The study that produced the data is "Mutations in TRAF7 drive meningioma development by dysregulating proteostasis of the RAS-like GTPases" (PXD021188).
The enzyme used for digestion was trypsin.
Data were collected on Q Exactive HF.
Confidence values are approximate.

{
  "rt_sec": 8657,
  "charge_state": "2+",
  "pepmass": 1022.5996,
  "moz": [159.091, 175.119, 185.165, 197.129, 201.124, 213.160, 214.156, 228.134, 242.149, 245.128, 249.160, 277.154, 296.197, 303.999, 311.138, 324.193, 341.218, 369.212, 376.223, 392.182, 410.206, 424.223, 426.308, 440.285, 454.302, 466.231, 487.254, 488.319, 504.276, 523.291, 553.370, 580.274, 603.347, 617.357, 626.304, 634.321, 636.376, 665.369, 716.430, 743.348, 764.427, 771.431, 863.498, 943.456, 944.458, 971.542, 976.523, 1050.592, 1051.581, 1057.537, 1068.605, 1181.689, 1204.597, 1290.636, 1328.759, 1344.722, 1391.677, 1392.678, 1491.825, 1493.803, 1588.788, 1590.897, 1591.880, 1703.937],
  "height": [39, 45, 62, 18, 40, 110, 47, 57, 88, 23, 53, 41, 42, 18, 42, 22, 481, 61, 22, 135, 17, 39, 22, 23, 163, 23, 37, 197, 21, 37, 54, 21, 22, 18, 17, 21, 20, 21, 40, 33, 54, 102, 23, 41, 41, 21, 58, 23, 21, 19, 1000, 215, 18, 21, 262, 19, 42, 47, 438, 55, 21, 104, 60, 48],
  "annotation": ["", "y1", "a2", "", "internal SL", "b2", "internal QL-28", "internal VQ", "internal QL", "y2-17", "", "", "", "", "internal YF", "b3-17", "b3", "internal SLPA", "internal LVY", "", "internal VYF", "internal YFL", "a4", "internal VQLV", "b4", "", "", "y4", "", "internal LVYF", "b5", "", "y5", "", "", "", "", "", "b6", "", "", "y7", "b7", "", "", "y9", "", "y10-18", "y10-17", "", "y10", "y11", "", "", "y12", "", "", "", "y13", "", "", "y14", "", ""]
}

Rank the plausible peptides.
  LVQLVYFLPSLPADLLSR	99%

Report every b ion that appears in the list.
b2, b3, b4, b5, b6 and b7.